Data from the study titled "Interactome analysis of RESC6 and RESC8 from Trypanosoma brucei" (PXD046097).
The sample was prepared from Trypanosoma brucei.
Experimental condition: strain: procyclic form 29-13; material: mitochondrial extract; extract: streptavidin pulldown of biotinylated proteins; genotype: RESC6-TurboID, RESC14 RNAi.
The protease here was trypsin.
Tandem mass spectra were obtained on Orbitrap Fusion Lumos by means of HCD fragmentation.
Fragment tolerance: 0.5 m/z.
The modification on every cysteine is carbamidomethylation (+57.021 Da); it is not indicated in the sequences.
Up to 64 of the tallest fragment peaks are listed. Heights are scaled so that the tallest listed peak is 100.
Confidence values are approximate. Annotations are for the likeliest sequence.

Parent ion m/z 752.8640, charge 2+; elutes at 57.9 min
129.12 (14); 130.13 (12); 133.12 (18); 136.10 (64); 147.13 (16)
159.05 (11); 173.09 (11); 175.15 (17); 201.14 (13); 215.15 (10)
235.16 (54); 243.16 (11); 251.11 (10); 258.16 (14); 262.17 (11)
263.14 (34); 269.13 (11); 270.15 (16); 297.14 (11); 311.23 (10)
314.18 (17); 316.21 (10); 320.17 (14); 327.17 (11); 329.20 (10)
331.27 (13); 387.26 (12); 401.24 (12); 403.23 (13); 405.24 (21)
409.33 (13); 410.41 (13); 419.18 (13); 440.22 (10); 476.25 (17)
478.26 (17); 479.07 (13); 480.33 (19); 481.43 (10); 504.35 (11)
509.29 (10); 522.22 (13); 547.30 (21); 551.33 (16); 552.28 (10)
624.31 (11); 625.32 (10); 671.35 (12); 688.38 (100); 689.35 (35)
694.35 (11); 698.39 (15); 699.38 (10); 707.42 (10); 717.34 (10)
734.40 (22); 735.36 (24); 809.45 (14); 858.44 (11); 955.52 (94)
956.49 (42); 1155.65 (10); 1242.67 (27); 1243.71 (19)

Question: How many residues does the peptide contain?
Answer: 13 amino acid residues.

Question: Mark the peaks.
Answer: y1-H2O at 129.12, imm. Y at 136.10, y1 at 147.13, a2 at 235.16, y2 at 262.17, b2 at 263.14, y3 at 409.33, b4-H2O at 419.18, y8^2+ at 478.26, y4 at 480.33, y5 at 551.33, y6 at 698.39, y7 at 858.44, y8 at 955.52, y8 isotope at 956.49, y10 at 1155.65, y11 at 1242.67

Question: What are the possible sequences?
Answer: VYSSLPCFAAFDK
Posterior probability: 0.99

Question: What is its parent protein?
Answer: REH2 DRSM domain-containing protein (Tb03.26J7.370, Q580M1), residues 1686 to 1698.